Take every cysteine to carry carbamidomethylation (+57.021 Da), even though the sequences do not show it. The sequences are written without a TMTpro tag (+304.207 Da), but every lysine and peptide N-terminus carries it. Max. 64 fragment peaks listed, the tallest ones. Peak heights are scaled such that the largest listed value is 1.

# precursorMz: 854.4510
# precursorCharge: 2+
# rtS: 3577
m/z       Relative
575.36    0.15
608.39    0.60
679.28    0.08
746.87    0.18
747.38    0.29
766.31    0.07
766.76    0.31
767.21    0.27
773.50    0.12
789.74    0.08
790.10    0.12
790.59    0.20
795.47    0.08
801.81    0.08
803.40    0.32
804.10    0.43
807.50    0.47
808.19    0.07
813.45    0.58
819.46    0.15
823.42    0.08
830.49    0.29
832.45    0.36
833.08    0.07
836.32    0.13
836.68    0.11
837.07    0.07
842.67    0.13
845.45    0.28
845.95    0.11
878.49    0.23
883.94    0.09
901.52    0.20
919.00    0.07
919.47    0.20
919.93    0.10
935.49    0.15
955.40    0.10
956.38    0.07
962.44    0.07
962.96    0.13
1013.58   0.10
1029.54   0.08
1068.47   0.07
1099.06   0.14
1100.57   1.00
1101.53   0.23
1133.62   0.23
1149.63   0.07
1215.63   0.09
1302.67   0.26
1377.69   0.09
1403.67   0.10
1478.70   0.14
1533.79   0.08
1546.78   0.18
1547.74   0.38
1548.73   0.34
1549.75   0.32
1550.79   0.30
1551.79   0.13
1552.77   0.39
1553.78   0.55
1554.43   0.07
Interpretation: TSDAQAGPTPFGVR
Confidence: 99%
Mods: only the fixed ones
Chemical formula: C68[13C]7H119N19[15N]2O24
Precursor error: -2.2 ppm
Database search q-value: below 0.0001
Source protein: Putative hydrolytic protein (KY5_5465, A0A291QGA4)
Residues: 72-85
Labelled peaks: 575.36 (y5) | 608.39 (b3) | 679.28 (b4) | 773.50 (y7) | 807.50 (b5) | 813.45 (y8-NH3) | 830.49 (y8) | 845.45 (parent-H2O(2+)) | 878.49 (b6) | 901.52 (y9) | 935.49 (b7) | 1029.54 (y10) | 1100.57 (y11) | 1101.53 (y11 isotope) | 1133.62 (b9) | 1215.63 (y12) | 1302.67 (y13) | 1377.69 (b11) | 1533.79 (b13)

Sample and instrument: Source species: Streptomyces formicae. Sample details: material: whole-cell biomass; medium: SFM agar; time: 5 days growth. The sample was digested using trypsin. The spectra come from Orbitrap Eclipse, and fragmentation was by CID. Fragment tolerance: 0.5 m/z.